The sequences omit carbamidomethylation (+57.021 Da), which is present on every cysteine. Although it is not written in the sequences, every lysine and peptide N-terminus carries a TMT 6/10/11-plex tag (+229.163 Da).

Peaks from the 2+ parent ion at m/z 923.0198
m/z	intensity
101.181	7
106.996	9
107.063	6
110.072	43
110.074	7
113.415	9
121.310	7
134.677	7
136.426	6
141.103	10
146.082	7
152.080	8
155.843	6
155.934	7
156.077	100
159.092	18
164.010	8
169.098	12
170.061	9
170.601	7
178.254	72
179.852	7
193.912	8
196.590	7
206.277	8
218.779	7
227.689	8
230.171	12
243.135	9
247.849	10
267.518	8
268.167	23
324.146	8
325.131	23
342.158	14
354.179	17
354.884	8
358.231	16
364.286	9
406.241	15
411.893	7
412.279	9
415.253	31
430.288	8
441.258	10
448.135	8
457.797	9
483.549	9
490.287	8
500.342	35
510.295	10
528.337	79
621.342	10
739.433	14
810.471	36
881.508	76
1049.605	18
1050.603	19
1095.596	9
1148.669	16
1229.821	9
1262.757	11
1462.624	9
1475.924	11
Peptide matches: {"QGLPGGAAPAVIELWH": 0.99}
Modified residues: only the fixed ones; Formula: C83[13C]4H134N21[15N]O22; Monoisotopic mass: 1844.0148 Da; Precursor mass error: +5.6 ppm; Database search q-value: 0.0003; Specificity: one end was not made by the enzyme; Stretches of unproven order: P4-G6, P9-A10, I12-L14
What each peak is:
immonium H: 110.072
AP-CO internal: 141.103
y1: 156.077
immonium W: 159.092
AP internal: 169.098
intact tag: 230.171
IE internal: 243.135
GLP internal: 268.167
y2-H2O: 324.146
y2: 342.158
PGGAA internal: 354.179
b1: 358.231
b2: 415.253
a3: 500.342
PAVIE internal: 510.295
b3: 528.337
b6: 739.433
b7: 810.471
b8: 881.508
b10: 1049.605
b10 M+1: 1050.603
b11: 1148.669

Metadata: Taxon: Desulfitobacterium hafniense DCB-2. Recorded for this sample: strain: DCB-2; material: cells; extract: OFF-Gel peptide fraction; fraction: 05. Proteolysis: trypsin. Fragmentation was carried out by HCD, with Orbitrap Fusion Lumos as the instrument.